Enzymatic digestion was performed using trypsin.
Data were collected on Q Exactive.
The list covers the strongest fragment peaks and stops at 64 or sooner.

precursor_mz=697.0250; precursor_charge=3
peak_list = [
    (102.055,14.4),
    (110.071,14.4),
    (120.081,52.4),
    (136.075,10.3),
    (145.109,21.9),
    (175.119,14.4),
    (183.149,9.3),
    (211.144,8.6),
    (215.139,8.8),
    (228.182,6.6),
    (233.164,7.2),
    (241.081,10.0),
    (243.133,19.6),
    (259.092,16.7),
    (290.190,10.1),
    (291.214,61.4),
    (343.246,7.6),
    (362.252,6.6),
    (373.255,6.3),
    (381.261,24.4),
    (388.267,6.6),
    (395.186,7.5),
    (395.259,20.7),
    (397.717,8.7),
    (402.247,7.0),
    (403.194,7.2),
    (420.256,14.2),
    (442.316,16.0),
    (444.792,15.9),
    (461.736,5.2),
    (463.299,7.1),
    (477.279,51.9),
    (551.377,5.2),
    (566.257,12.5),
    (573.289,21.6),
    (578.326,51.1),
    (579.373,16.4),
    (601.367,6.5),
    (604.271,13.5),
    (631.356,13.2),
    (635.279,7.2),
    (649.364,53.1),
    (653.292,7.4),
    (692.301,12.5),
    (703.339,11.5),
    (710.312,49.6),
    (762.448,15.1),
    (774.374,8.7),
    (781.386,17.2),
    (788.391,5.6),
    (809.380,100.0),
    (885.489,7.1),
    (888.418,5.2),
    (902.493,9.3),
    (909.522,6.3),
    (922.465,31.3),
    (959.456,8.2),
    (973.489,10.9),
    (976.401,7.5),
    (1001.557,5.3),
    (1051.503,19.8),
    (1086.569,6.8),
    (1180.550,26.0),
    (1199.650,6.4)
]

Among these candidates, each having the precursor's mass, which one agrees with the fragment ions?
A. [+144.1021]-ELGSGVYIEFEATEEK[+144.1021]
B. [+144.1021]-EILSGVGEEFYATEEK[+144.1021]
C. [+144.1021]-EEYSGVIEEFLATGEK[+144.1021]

Best fit: C
b and y ion matches: 2 for A, 2 for B and 15 for C.

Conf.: 99%
Identified fragments: 291.214 = y1+; 420.256 = y2+; 477.279 = y3+; 578.326 = y4+; 649.364 = y5+; 762.448 = y6+; 909.522 = y7+; 403.194 = b2+; 566.257 = b3+; 653.292 = b4+; 710.312 = b5+; 809.380 = b6+; 922.465 = b7+; 1051.503 = b8+; 1180.550 = b9+; 402.247 = y2-H2O+; 631.356 = y5-H2O+; 635.279 = b4-H2O+; 692.301 = b5-H2O+; 781.386 = a6+; 215.139 = IE-CO internal; 241.081 = EE-H2O internal; 243.133 = IE internal; 259.092 = EE internal; 102.055 = imm. E; 120.081 = imm. F; 136.075 = imm. Y; 145.109 = whole tag